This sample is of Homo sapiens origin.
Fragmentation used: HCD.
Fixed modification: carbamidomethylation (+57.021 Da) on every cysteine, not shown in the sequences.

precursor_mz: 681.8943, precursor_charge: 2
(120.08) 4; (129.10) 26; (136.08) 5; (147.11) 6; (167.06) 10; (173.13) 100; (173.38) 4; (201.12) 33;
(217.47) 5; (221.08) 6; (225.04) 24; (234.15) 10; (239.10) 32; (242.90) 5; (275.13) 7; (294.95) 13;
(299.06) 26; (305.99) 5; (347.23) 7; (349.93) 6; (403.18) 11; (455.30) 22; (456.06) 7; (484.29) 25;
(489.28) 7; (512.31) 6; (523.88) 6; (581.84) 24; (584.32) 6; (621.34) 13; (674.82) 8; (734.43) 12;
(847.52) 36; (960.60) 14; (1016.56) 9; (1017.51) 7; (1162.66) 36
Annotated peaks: y(1)-H2O at 129.10 | y(1) at 147.11 | a(2) at 173.13 | b(2) at 201.12 | y(2) at 234.15 | int(HH) at 275.13 | y(3) at 347.23 | b(4) at 403.18 | y(4) at 484.29 | y(10)^2 at 581.84 | y(5) at 621.34 | y(6) at 734.43 | y(7) at 847.52 | y(8) at 960.60 | b(9) at 1016.56 | y(10) at 1162.66
Leading candidate: SISDILLHHLSK (confidence 99%)
Monoisotopic mass: 1361.7667 Da
Precursor mass error: +5.4 ppm
Cleavages seen: 9 of 11
Neutral mass: 1361.774 Da